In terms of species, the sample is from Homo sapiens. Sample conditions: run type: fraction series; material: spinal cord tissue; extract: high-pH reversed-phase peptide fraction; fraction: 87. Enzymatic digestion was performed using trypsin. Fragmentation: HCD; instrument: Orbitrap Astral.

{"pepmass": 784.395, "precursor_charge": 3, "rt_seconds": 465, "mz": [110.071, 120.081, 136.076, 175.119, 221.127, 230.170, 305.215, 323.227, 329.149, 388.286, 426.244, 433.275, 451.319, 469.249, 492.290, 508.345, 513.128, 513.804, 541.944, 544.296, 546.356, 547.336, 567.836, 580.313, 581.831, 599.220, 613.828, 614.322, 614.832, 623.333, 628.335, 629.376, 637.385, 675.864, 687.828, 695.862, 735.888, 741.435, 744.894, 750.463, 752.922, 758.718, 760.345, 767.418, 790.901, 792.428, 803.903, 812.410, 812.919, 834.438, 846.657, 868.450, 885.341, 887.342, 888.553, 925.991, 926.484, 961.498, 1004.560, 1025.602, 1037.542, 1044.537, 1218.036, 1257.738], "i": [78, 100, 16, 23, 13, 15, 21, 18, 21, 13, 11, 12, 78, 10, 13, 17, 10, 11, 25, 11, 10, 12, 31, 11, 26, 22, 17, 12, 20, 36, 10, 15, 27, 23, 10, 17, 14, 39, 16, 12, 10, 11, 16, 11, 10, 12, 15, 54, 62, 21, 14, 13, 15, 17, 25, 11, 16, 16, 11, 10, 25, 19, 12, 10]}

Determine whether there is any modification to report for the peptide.
Yes. Modification(s): a TMTpro tag on the N-terminus.

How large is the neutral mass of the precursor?
In daltons, 2350.163, from (m/z − 1.00728) × 3.

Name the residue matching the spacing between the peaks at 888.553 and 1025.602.
A gap of 137.049 fits histidine (H), residue mass 137.059.

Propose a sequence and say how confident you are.
[+304.2071]-QLTLQHHMGSADLNATFY (confidence 99%)

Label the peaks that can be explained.
imm(H) = 110.071, imm(F) = 120.081, imm(Y) = 136.076, whole tag = 305.215, y2 = 329.149, b1 = 433.275, b2 = 546.356, b7^2 = 581.831, b9^2 = 675.864, b12-NH3^2 = 803.903, b12^2 = 812.410, b5 = 888.553, b14^2 = 925.991, b15^2 = 961.498, b6 = 1025.602

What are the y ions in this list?
y2.

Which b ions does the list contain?
b1, b2, b5, b6, b7, b9, b12, b14 and b15.